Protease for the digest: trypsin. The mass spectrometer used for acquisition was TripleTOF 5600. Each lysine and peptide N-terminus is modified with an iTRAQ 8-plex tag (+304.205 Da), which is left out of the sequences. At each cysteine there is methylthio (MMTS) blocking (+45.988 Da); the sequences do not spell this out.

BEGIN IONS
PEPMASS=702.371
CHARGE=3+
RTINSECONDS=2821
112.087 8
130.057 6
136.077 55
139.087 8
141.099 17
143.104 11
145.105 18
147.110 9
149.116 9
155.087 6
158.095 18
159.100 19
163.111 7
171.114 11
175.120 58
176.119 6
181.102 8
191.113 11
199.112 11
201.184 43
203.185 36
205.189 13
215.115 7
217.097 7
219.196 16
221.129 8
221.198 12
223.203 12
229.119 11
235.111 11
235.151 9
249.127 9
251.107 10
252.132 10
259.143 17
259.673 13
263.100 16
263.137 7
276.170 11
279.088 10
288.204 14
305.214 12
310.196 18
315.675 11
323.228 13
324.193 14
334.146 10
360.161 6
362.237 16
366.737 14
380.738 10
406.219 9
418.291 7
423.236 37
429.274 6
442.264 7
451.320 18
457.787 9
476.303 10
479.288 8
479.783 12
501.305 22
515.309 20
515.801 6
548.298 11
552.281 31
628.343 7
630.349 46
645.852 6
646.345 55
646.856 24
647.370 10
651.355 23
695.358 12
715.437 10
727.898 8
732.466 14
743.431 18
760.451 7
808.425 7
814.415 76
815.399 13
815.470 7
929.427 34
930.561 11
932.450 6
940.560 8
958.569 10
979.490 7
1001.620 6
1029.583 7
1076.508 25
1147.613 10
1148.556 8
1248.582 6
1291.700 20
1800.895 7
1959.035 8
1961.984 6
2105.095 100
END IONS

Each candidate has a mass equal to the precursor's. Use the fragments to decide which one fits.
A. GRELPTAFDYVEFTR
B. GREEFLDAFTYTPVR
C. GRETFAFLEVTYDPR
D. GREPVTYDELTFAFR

Best fit: A
b and y ions matched to peaks: 21 for A, 5 for B, 6 for C and 5 for D.

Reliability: 99%
Fragment annotation:
m/z 112.09: imm R-NH3
m/z 136.08: imm Y
m/z 158.10: y1-NH3
m/z 175.12: y1
m/z 229.12: internal VE
m/z 259.14: y2-NH3
m/z 259.67: b2++
m/z 276.17: y2
m/z 305.21: tag ion
m/z 315.68: b3-NH3++
m/z 324.19: b3++
m/z 362.24: b1
m/z 380.74: b4++
m/z 423.24: y3
m/z 479.78: b6++
m/z 501.31: b2-NH3
m/z 515.31: b7++
m/z 552.28: y4
m/z 630.35: b3-NH3
m/z 646.35: b9++
m/z 647.37: b3
m/z 651.36: y5
m/z 732.47: a4
m/z 743.43: b4-NH3
m/z 760.45: b4
m/z 814.42: y6
m/z 929.43: y7
m/z 940.56: b6-H2O
m/z 958.57: b6
m/z 1029.58: b7
m/z 1076.51: y8
m/z 1248.58: y10
m/z 1291.70: b9
m/z 2105.10: p